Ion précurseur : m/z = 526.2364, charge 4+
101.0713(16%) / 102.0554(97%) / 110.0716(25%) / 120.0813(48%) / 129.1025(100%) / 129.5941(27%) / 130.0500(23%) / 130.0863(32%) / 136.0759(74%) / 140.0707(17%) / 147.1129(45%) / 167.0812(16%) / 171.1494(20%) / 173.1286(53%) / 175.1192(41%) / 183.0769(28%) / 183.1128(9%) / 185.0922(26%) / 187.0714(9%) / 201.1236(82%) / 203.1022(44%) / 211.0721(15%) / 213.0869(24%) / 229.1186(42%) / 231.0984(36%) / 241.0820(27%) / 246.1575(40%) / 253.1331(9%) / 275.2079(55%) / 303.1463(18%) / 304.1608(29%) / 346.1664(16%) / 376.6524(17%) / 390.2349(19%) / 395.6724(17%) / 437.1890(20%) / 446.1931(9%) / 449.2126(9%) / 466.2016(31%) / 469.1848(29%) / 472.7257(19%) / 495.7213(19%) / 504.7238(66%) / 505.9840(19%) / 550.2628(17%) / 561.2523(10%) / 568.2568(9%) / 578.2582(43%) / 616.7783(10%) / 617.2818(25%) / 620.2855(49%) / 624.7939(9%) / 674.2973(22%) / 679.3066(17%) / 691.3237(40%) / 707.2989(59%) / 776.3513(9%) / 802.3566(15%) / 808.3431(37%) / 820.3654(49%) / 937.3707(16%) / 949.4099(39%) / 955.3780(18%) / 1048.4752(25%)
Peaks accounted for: 147.1129 (y1 +K), 275.2079 (y2 +K), 390.2349 (y3 +D), 253.1331 (y4^2 +D), 620.2855 (y5 +D), 691.3237 (y6 +A), 346.1664 (y6^2), 820.3654 (y7 +E), 949.4099 (y8 +E), 1048.4752 (y9 +V), 624.7939 (y11^2 +TV), 449.2126 (b3 +YRE), 578.2582 (b4 +E), 707.2989 (b5 +E), 955.3780 (b7 +M[+15.9949]T), 129.1025 (y1-18), 130.0863 (y1-17), 129.5941 (y2-17^2), 674.2973 (y6-17), 802.3566 (y7-18), 466.2016 (y8-18^2), 303.1463 (b2-17), 937.3707 (b7-18), 469.1848 (b7-18^2), 568.2568 (b9-18^2), 550.2628 (a4), 679.3066 (a5), 102.0554 (imm. E), 136.0759 (imm. Y)
Best candidate: YREEEM[+15.9949]TVVEEADDDKK [confident]
Modifications: oxidation on M6
Formula: C86H136N22O37S
Calculated mass: 2100.9157 Da
Precursor mass error: +0.4 ppm
Backbone bonds with an ion: 14 of 16
Source protein: Beta-catenin-like protein 1 (CTNNBL1, Q8WYA6)
Location: 41-57
Taxon: Homo sapiens
Residues the ladder does not order: Y1-E3

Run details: The sample under study is from Homo sapiens. Recorded for this sample: method: Q Exactive, LC-MS/MS. The digesting enzyme was trypsin. Dissociation method: HCD.